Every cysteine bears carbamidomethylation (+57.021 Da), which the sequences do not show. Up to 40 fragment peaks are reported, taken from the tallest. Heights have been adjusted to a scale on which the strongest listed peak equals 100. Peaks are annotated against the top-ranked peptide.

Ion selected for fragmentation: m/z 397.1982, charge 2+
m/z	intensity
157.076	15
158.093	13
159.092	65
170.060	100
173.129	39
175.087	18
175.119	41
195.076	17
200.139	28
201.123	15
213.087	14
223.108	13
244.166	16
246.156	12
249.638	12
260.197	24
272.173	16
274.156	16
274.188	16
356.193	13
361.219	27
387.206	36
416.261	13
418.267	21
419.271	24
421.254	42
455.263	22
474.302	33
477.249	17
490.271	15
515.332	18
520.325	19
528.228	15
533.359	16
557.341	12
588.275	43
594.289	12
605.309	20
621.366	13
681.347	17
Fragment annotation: y1 (175.12) | y2 (274.19) | y3 (361.22) | y4 (474.30) | y1-NH3 (158.09) | y5-CH4SO (557.34)
Peptide: GDM(ox)LSVR 0.75
Measured neutral mass: 792.382 Da

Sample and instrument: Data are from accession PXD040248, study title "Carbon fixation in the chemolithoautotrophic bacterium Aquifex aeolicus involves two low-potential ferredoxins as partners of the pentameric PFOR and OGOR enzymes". The sample derives from Aquifex aeolicus. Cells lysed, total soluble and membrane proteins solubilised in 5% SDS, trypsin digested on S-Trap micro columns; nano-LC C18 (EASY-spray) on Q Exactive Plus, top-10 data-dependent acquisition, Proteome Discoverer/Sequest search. Protein cleavage by trypsin. The peptide ions were fragmented by HCD.